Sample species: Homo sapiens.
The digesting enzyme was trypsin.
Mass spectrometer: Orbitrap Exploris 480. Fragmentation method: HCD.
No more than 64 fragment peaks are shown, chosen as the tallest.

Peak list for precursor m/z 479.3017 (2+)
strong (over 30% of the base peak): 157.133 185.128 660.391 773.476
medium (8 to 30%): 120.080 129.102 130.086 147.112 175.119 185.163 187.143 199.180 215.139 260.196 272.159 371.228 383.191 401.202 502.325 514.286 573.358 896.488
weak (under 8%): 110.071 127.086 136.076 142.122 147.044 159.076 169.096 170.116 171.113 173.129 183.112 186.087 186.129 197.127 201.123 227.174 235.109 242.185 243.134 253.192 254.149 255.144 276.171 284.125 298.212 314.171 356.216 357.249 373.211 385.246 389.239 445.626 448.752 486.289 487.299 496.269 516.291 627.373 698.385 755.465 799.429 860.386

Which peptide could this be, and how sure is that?
  ALLSALELK - very high, 99%

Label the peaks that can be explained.
129.102 y1-H2O, 130.086 y1-NH3, 147.112 y1, 157.133 a2, 159.076 int(SA), 173.129 int(LS-CO), 183.112 int(LS-H2O), 185.128 b2, 186.129 b2+i, 199.180 int(LL-CO), 201.123 int(LS), 215.139 int(LE-CO), 227.174 int(LL), 242.185 y2-H2O, 243.134 int(LE), 254.149 int(LSA-H2O), 260.196 y2, 272.159 int(LSA), 298.212 b3, 314.171 int(ALE), 356.216 int(LEL), 357.249 a4, 371.228 y3-H2O, 385.246 b4, 389.239 y3, 401.202 int(SALE), 502.325 y4, 573.358 y5, 660.391 y6, 755.465 y7-H2O, 773.476 y7

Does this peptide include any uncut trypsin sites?
No missed sites.

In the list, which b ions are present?
b2, b3 and b4.

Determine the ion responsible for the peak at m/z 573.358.
m/z 573.358 corresponds to y5, i.e. the last 5 residues (ALELK), charge 1+.

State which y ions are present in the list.
y1, y2, y3, y4, y5, y6 and y7.